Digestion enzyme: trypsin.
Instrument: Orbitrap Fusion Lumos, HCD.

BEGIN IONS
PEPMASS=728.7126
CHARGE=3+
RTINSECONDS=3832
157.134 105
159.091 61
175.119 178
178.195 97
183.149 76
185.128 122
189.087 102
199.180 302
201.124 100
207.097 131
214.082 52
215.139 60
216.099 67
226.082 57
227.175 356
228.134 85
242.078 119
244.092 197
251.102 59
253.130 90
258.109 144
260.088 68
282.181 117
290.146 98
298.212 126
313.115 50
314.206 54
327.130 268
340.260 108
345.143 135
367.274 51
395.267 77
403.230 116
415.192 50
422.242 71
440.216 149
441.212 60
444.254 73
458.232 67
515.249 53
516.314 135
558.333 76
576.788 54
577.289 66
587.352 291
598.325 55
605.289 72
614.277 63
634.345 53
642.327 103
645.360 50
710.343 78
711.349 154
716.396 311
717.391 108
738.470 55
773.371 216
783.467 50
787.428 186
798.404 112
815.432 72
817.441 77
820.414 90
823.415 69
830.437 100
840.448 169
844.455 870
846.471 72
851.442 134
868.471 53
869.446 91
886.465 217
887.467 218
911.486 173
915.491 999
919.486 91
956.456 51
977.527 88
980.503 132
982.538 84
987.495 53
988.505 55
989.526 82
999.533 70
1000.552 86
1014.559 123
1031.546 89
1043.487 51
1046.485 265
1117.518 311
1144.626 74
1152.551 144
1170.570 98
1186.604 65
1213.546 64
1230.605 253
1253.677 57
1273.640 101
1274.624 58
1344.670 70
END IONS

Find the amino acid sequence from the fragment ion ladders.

The precursor m/z of 728.7126 at charge 3+ translates to a neutral mass of 2183.116 Da.

y series, read from the C-terminus, beginning at water plus a proton (19.018):
y1 175.119: +156.101 = R
y2 290.146: +115.027 = D
y3 403.230: +113.084 = L/I
y4 516.314: +113.084 = L/I
y5 587.352: +71.038 = A
y6 716.396: +129.044 = E
y7 787.428: +71.032 = A
y8 844.455: +57.027 = G
y9 915.491: +71.036 = A
y10 1014.559: +99.068 = V
y11 1186.604: +172.045 = D(+57.02)
y12 1273.640: +87.036 = S
y13 1344.670: +71.030 = A
MH+ minus the last y ion: 839.45 = a gap of unknown composition

b ladder (N-terminus first), start = proton (1.007):
b2 185.128: +184.121 = a gap, perhaps A + L/I
b3 298.212: +113.084 = L/I
b 598.325: +300.113 = a gap, perhaps H + Y, or N + W
b 840.448: +242.123 = a gap, perhaps E + L/I, or K + N
b 911.486: +71.038 = A
b 1170.570: +259.084 = a gap, perhaps C(+57.02) + V, or M + Q

Partial sequence: <gap 184.121>L<gap 300.113><gap 242.123>ASD[+57.0215]VAGAEALLDR. Leu and Ile weigh the same, so both are written L.

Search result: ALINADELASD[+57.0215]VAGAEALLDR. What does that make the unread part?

Gap 184.121 -> AL (184.121)
Gap 300.113 -> NAD (300.107)
Gap 242.123 -> EL (242.127)
Its calculated mass is 2183.107 Da, and the precursor gives 2183.116.

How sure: 90%
Peaks accounted for:
915.491 → y(9)
844.455 → y(8)
716.396 → y(6)
587.352 → y(5)
787.428 → y(7)
175.119 → y(1)
911.486 → b(9)
840.448 → b(8)
258.109 → int(GAE)
1152.551 → b(11)-H2O
516.314 → y(4)
980.503 → b(10)-H2O
298.212 → b(3)
1014.559 → y(10)
185.128 → b(2)
403.230 → y(3)
157.134 → a(2)
1273.640 → y(12)
290.146 → y(2)
1170.570 → b(11)
228.134 → int(VAG)
710.343 → b(7)-NH3
1344.670 → y(13)
823.415 → b(8)-NH3
1186.604 → y(11)
598.325 → b(6)